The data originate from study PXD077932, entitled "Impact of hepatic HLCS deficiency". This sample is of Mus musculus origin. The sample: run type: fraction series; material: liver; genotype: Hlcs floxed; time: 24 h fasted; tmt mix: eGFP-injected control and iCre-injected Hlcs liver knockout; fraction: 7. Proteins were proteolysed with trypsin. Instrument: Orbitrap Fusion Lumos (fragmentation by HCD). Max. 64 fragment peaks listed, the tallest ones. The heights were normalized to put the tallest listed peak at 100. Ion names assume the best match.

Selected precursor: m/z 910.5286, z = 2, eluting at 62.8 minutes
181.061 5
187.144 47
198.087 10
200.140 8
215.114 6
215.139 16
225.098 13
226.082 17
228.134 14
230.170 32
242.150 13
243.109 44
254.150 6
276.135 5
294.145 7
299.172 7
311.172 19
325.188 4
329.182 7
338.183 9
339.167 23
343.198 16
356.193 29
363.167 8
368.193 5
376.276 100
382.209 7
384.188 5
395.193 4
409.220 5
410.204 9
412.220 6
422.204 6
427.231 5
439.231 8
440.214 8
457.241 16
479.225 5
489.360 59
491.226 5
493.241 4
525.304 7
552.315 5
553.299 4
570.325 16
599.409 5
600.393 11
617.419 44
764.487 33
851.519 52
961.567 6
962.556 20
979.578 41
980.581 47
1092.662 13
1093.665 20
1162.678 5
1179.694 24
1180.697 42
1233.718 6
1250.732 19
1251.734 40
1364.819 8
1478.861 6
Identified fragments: {"187.144": "a2", "200.140": "NL-CO internal", "215.114": "QN-CO internal", "215.139": "b2", "228.134": "NL internal", "230.170": "intact tag", "242.150": "IQ internal", "243.109": "QN internal", "276.135": "FQ internal", "299.172": "NLA internal", "311.172": "SIQ-H2O internal", "325.188": "b3-H2O", "329.182": "SIQ internal", "343.198": "b3", "356.193": "IQN internal", "363.167": "QSF internal", "376.276": "y1", "427.231": "QNLA internal", "439.231": "b4-H2O", "440.214": "b4-NH3", "457.241": "b4", "489.360": "y2", "491.226": "QSFQ internal", "552.315": "b5-H2O", "553.299": "b5-NH3", "570.325": "b5", "599.409": "y3-H2O", "600.393": "y3-NH3", "617.419": "y3", "764.487": "y4", "851.519": "y5", "961.567": "y6-H2O", "962.556": "y6-NH3", "979.578": "y6", "980.581": "y6 M+1", "1092.662": "y7", "1162.678": "y8-NH3", "1179.694": "y8", "1250.732": "y9"}
Sequence: TIQNLASIQSFQIK(tmt) (0.99)
Modifications: a TMT 6/10/11-plex tag on K14 | Formula: C79[13C]4H139N20[15N]O24 | Precursor error: +1.1 ppm | Cleavages seen: 12 of 13 | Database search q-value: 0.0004 | Protein match: Glycine N-acyltransferase (Glyat, Q91XE0) | Organism: Mus musculus | Measured neutral mass: 1819.043 Da